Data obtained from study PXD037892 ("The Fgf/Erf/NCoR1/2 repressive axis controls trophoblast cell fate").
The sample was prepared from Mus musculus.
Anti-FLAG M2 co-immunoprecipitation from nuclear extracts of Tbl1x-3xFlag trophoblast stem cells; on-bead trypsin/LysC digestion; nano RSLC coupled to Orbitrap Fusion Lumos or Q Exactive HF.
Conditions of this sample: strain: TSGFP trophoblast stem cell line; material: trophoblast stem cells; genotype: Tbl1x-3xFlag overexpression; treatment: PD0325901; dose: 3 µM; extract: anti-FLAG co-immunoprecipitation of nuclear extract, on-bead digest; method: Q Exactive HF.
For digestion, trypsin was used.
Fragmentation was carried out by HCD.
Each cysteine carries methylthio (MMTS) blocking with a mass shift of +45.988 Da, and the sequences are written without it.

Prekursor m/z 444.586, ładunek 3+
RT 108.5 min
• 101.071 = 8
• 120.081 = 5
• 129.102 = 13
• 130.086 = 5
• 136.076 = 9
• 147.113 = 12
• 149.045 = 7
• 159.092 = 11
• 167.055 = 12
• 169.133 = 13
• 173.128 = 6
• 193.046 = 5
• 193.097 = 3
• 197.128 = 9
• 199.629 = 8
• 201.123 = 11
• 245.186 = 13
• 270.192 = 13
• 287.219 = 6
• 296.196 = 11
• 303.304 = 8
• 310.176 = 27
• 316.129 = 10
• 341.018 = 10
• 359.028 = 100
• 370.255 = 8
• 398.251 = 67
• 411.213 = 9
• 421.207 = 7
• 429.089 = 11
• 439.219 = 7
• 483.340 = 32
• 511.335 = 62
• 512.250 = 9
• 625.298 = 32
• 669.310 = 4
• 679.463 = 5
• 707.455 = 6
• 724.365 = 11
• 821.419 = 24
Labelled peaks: y(1) +K 147.113, y(2) +Y 310.176, y(3) +E 439.219, y(4) +W 625.298, y(5) +V 724.365, y(6) +P 821.419, y(6)^2+ 411.213, b(2) +RL 270.192, b(3) +Q 398.251, b(3)^2+ 199.629, b(4) +L 511.335, b(6) +PV 707.455, y(1)-H2O 129.102, y(1)-NH3 130.086, y(3)-H2O 421.207, a(3) 370.255, a(4) 483.340, a(6) 679.463, internal-PV-CO 169.133, internal-PV 197.128, internal-WE 316.129, internal-PVWE 512.250, imm Q 101.071, imm Y 136.076, imm W 159.092
Match: RLQLPVWEYK, 99%
Calculated monoisotopic mass: 1330.7398 Da; Share of listed intensity explained: 66%; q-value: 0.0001; From protein: ATP-dependent RNA helicase DHX15 (Dhx15, O35286); Protein positions: 134-143; Taxon: Mus musculus; Measured neutral mass: 1330.736 Da; Order not fixed by the main ion series: R1-L2